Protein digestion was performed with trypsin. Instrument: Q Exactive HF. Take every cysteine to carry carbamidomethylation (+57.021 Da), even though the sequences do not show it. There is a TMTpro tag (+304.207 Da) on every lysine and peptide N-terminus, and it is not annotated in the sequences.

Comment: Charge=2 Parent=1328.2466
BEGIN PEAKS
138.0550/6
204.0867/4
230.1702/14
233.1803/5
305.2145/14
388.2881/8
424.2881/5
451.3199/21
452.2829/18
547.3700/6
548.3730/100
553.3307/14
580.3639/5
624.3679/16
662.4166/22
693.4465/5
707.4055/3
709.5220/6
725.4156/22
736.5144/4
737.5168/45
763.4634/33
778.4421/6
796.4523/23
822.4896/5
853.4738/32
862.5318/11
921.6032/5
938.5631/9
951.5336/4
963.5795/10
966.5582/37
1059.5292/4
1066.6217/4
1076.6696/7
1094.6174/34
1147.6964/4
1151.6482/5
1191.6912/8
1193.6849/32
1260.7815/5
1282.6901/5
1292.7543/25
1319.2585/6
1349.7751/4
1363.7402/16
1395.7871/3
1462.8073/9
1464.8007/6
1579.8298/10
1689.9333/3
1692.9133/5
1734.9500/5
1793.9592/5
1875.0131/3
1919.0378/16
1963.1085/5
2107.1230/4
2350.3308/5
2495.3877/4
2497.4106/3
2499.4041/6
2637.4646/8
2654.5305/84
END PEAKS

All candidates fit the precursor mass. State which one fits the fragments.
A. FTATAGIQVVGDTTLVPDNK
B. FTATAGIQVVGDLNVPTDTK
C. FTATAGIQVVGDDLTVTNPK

C - FTATAGIQVVGDDLTVTNPK.

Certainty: 99%
Fragment matches: y1 at 451.3199, y2 at 548.3730, y3 at 662.4166, y4 at 763.4634, y5 at 862.5318, y6 at 963.5795, y7 at 1076.6696, y8 at 1191.6912, y10 at 1363.7402, y11 at 1462.8073, y13 at 1689.9333, b1 at 452.2829, b2 at 553.3307, b3 at 624.3679, b4 at 725.4156, b5 at 796.4523, b6 at 853.4738, b7 at 966.5582, b8 at 1094.6174, b9 at 1193.6849, b10 at 1292.7543, b11 at 1349.7751, b12 at 1464.8007, b13 at 1579.8298, b14 at 1692.9133, b15 at 1793.9592, b4-H2O at 707.4055, b5-H2O at 778.4421, b16-H2O at 1875.0131, a1 at 424.2881, a7 at 938.5631, a8 at 1066.6217, cleaved tag at 305.2145